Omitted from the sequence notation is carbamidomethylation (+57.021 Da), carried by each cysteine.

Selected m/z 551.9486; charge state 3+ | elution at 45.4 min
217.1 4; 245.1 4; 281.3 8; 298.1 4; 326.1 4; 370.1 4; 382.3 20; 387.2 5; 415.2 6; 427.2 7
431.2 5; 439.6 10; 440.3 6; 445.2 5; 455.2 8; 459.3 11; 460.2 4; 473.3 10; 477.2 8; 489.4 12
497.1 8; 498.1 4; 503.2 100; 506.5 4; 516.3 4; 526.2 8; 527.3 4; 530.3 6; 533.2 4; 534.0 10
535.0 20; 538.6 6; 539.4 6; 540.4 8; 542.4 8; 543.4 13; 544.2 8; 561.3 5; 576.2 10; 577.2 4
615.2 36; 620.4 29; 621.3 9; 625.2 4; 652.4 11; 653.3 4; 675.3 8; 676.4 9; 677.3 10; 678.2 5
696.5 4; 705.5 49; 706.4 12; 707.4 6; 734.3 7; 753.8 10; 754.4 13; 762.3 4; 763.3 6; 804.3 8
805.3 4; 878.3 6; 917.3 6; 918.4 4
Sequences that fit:
1) FPGLYVVN[+0.9840]SDGSNKR - secure
Monoisotopic mass: 1652.8158 Da; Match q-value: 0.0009; Precursor neutral mass: 1652.824 Da; Residues whose order the peaks leave open: G3-L4, Y5-V6, S9-D10, S12-R15
Identified fragments: 217.1 is a2, 245.1 is b2, 281.3 is y5(2+), 382.3 is y7(2+), 415.2 is b4, 439.6 is y8(2+), 489.4 is y9(2+), 503.2 is y14(3+), 543.4 is y5-18, 561.3 is y5, 576.2 is b11(2+), 620.4 is y11(2+), 676.4 is y6 or b13(2+), 677.3 is b6, 678.2 is b6 isotope, 705.5 is y13(2+), 753.8 is y14(2+), 763.3 is y7, 878.3 is y8

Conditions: The digest was prepared with trypsin. Tandem mass spectra were obtained by CID. Fragment masses are of low resolution, good to about 0.5 m/z.